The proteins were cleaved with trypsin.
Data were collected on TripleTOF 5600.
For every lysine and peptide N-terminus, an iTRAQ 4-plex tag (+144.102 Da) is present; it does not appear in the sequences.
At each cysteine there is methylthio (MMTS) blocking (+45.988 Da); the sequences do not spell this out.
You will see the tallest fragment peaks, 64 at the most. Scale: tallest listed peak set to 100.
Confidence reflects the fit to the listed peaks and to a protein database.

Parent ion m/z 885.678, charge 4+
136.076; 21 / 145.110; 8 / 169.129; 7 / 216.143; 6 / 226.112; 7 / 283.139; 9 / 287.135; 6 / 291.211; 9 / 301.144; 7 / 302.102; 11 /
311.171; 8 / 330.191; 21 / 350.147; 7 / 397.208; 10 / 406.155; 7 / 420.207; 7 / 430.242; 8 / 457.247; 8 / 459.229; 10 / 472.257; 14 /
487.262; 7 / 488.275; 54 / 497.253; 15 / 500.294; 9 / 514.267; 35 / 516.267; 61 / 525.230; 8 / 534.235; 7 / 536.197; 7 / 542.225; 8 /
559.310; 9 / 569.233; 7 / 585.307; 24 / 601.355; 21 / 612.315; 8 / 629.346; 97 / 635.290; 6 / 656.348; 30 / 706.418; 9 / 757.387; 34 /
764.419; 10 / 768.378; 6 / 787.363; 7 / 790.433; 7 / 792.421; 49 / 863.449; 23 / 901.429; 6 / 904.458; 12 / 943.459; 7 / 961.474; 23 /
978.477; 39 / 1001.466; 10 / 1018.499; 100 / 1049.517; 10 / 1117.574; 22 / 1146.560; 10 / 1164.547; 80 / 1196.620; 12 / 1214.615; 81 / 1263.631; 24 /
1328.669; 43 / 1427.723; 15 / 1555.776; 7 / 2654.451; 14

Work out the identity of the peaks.
Y immonium at 136.08 | tag ion at 145.11 | b(1) at 216.14 | internal GPQ at 283.14 | internal QGT at 287.14 | internal VNP at 311.17 | b(2) at 330.19 | y(4) at 457.25 | a(3) at 488.28 | y(5)-NH3 at 497.25 | y(5) at 514.27 | b(3) at 516.27 | y(6) at 585.31 | a(4) at 601.36 | b(4)-NH3 at 612.32 | b(4) at 629.35 | y(7) at 656.35 | y(8) at 757.39 | a(5) at 764.42 | b(5) at 792.42 | b(6) at 863.45 | y(9) at 904.46 | y(10)-H2O at 943.46 | y(10) at 961.47 | b(7) at 978.48 | y(11)-NH3 at 1001.47 | y(11) at 1018.50 | b(8) at 1049.52 | y(12) at 1117.57 | b(9) at 1164.55 | y(13)-H2O at 1196.62 | y(13) at 1214.62 | b(10) at 1263.63 | y(14) at 1328.67 | y(15) at 1427.72 | y(16) at 1555.78

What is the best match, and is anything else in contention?
ANWLYADADVYTNGQGTQVNPVGGFTAAGPQGR (prob. 0.99)

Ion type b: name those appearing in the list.
b1, b2, b3, b4, b5, b6, b7, b8, b9 and b10.